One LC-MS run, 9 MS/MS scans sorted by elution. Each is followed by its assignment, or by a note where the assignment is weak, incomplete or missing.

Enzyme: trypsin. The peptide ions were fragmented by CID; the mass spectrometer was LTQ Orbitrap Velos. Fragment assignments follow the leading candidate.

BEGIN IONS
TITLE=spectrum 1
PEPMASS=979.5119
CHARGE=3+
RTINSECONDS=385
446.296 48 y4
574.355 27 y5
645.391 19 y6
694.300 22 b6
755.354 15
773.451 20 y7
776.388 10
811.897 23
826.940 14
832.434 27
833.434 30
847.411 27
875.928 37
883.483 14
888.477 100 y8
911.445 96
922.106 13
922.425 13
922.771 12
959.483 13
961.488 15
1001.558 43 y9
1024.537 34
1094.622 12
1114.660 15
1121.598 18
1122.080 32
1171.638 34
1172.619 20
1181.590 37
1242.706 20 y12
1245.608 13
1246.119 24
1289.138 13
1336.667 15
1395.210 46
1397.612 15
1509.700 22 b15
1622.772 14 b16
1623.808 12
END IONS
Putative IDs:
1. TQDSYVGDGTTTAVIIAGALLDQAQSLVK at M+1, highly likely

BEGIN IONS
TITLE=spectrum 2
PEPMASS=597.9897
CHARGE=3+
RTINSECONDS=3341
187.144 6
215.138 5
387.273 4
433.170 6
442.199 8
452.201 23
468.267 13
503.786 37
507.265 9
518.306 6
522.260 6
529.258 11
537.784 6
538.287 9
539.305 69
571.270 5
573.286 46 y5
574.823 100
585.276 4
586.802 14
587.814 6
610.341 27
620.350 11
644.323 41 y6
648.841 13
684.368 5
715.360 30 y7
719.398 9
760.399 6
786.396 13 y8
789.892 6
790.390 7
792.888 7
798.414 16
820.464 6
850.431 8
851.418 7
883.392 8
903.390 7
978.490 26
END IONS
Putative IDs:
1. APVAVVAAGAGAAAAAPAEEK, about even

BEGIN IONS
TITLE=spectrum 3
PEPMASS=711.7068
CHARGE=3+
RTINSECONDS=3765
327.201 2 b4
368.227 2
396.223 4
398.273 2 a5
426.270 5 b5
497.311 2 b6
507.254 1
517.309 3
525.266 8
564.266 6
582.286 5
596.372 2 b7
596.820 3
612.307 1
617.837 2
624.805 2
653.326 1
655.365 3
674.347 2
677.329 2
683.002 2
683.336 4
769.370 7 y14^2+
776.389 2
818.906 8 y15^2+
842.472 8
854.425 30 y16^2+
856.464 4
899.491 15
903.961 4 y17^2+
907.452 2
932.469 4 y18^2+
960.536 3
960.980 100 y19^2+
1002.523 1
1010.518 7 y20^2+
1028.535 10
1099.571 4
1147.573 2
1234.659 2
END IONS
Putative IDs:
1. IVGGVAVIN[Deamidated]VGAATETEM[Oxidation]KEK, more likely than not

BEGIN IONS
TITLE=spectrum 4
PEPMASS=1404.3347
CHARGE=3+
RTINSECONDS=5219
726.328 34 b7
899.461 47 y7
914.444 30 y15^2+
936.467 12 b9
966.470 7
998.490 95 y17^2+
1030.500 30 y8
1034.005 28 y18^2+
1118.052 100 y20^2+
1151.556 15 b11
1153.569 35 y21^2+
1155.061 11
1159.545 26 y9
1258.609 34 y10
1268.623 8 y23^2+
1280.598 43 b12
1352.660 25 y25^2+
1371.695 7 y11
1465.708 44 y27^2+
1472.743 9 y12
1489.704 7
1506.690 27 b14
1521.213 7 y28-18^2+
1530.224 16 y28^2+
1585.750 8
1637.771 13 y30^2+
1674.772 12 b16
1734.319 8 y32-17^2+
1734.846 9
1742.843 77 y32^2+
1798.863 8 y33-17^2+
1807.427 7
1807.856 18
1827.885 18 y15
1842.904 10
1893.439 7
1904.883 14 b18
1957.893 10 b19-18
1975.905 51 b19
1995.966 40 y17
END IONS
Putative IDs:
1. APEEVAEPLSQEPEPATEAPAAPAPEETIVEMPHELFEK at M+1, highly likely

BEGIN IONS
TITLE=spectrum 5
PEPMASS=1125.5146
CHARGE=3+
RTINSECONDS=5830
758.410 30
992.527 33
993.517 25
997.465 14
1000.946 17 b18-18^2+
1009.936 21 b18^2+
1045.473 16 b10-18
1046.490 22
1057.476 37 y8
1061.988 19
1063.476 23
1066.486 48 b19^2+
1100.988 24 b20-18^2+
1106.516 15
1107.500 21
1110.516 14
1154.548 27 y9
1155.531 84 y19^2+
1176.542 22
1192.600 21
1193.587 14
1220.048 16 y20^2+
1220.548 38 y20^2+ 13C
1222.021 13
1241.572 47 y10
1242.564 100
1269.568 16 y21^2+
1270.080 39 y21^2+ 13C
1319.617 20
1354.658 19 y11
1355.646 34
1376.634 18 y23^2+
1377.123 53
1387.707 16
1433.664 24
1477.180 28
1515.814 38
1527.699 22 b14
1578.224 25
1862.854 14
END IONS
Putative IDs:
1. SMTTSLDVVEGMQ[Deamidated]FDRGYISPYFVTDQER at M+2, more likely than not
2. SMTTSLDVVEGMQFDRGYISPYFVTDQ[Deamidated]ER at M+2, less likely

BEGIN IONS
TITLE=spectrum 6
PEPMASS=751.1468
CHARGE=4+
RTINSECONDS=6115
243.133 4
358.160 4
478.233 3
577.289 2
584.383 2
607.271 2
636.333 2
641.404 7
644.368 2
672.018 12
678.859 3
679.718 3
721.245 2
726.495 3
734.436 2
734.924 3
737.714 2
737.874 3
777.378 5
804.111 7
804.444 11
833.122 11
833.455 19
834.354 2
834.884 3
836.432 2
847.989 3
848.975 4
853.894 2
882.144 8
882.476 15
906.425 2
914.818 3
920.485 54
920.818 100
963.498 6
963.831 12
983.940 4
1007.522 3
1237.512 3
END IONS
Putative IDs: no peptide assigned

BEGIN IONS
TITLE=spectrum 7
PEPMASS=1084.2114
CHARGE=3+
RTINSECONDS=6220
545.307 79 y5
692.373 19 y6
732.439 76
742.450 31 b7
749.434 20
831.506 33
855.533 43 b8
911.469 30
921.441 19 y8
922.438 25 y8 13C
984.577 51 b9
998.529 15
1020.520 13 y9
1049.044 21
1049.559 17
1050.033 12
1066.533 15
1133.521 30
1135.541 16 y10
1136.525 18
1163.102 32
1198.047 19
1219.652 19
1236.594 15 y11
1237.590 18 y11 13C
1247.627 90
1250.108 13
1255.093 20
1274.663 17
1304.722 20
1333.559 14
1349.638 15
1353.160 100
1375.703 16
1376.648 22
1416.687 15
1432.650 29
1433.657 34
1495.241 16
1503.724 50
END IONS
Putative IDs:
1. AFLSPLLIEGPQSGGQ[Deamidated]LTTTTDVDNFPGFPK at M+2, about even
2. AFLSPLLIEGPQ[Deamidated]SGGQLTTTTDVDNFPGFPK at M+2, less likely
3. AFLSPLLIEGPQSGGQLTTTTDVDNFPGFPK at M+3, less likely
The 1 Da shift has two readings: isotope or deamidation.

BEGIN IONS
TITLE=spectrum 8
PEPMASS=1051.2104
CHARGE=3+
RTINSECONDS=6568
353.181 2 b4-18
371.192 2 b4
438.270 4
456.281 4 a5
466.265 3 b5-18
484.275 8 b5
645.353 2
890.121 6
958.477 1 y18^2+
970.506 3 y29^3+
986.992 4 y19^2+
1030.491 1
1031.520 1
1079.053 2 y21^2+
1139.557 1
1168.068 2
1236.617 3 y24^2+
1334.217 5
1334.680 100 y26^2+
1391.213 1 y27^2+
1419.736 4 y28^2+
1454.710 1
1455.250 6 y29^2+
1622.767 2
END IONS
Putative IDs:
1. EIAGIPVSQ[Deamidated]VAIGSCTN[Deamidated]SSYKDLLGIAAIMK, highly likely

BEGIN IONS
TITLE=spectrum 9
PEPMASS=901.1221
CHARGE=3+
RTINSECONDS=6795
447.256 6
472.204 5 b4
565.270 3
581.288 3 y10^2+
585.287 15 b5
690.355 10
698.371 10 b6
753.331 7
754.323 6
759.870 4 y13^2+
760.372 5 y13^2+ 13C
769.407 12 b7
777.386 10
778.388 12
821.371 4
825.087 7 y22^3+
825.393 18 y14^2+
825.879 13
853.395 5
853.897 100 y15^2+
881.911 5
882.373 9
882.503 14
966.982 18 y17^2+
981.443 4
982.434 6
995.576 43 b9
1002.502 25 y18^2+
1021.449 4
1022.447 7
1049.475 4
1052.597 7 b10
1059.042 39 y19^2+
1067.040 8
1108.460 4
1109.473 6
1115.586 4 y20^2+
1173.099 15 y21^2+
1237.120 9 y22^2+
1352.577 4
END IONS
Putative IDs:
1. DLQDIIAILGMDELSEDDKQ[Deamidated]IVAR, more likely than not